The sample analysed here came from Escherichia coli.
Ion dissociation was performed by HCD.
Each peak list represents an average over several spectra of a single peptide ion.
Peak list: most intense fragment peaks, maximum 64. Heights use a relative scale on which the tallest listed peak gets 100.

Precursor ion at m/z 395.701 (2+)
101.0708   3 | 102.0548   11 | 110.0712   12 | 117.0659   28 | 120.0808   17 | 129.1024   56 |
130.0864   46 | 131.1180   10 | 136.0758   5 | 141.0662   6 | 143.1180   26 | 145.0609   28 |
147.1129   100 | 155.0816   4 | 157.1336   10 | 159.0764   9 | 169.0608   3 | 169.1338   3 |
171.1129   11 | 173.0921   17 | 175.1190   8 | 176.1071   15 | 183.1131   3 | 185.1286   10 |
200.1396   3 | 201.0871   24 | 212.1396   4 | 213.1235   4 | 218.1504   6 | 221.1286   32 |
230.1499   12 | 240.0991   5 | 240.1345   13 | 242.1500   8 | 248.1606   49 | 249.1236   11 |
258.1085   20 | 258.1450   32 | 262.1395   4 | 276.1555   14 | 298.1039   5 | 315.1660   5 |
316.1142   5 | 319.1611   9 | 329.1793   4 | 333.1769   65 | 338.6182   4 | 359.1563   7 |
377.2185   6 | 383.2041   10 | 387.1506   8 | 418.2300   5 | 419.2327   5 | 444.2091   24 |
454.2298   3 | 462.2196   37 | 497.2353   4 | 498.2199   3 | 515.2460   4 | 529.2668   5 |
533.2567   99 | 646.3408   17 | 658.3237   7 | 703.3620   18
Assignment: SGLAEGEK (confident, 99%)
PTMs: none
Matched intensity: 73%
Bond coverage: 7 of 7
From protein: Cation efflux system protein CusB (cusB, P77239)
Taxon: Escherichia coli
Order not fixed by the main ion series: none
Matched peaks: 102.0548 (immonium E), 117.0659 (a2), 129.1024 (y1-H2O), 130.0864 (y1-NH3), 143.1180 (GL-CO internal), 145.0609 (b2), 147.1129 (y1), 157.1336 (LA-CO internal), 171.1129 (GL internal), 173.0921 (AE-CO internal), 185.1286 (LA internal), 201.0871 (AE internal), 230.1499 (a3), 240.0991 (AEG-H2O internal), 240.1345 (b3-H2O), 242.1500 (GLA internal), 258.1085 (AEG internal), 258.1450 (b3), 276.1555 (y2), 298.1039 (EGE-H2O internal), 315.1660 (y3-H2O), 316.1142 (EGE internal), 329.1793 (b4), 333.1769 (y3), 387.1506 (AEGE internal), 444.2091 (y4-H2O), 462.2196 (y4), 497.2353 (b6-H2O), 515.2460 (b6), 533.2567 (y5), 646.3408 (y6), 703.3620 (y7)